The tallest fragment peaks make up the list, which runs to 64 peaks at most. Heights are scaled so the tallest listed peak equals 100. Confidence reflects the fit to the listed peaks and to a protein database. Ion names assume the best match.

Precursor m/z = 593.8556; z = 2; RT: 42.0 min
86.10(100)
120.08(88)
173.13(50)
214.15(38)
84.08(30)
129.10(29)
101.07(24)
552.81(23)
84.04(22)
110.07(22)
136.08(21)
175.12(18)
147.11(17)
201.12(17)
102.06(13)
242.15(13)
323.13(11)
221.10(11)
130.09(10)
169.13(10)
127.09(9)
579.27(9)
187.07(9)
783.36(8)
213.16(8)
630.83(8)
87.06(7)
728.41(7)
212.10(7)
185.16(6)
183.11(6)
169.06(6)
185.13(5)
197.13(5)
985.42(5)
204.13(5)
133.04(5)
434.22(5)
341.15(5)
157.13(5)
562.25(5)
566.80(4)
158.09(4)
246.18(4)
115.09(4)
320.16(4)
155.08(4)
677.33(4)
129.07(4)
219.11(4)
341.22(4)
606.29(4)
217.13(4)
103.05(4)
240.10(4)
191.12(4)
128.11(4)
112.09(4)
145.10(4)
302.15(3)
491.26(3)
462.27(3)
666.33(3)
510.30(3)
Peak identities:
84.04	immonium E-H2O
84.08	immonium K-NH3
86.10	immonium L/I
101.07	a1
102.06	immonium E
129.07	b1
129.10	y1-H2O
130.09	y1-NH3
147.11	y1
204.13	y2
214.15	a2
242.15	b2
341.22	b3
434.22	y4
Proposed sequence: (cam)-AIVIVTVTEGK 50% / anything else 50%
Neutral mass: 1185.697 Da

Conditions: Peptides were generated by digestion with trypsin. Fragmentation: HCD.